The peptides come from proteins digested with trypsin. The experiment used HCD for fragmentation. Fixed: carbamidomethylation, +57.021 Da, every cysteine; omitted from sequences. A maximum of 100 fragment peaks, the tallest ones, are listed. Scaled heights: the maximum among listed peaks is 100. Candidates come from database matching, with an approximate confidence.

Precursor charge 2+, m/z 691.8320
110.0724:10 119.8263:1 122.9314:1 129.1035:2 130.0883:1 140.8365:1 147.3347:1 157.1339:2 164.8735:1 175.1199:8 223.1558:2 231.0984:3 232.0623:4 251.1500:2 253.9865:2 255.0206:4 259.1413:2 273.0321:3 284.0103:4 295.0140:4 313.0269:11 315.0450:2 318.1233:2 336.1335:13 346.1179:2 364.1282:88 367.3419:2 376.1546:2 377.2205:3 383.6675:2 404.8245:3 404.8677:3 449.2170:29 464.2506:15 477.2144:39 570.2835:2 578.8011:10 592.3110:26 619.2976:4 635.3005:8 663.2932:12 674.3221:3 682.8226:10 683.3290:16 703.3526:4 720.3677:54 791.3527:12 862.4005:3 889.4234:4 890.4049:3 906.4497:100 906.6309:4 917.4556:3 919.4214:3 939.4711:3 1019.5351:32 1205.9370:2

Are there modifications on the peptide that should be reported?
Yes, the peptide is modified: cyclisation to pyroglutamate on the N-terminus.

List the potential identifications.
[Gln->pyro-Glu]-QDHLWQQSTTR
Certainty: 99%
Other possibilities: none in contention

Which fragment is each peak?
110.0724: imm. H, 175.1199: y1, 223.1558: internal HL-CO, 251.1500: internal HL, 259.1413: y2-NH3, 336.1335: a3, 346.1179: b3-H2O, 364.1282: b3, 377.2205: y3, 449.2170: a4, 464.2506: y4, 477.2144: b4, 570.2835: y9-NH3 2+, 578.8011: y9 2+, 592.3110: y5, 635.3005: a5, 663.2932: b5, 682.8226: precursor-H2O 2+, 720.3677: y6, 791.3527: b6, 889.4234: y7-NH3, 906.4497: y7, 919.4214: b7, 1019.5351: y8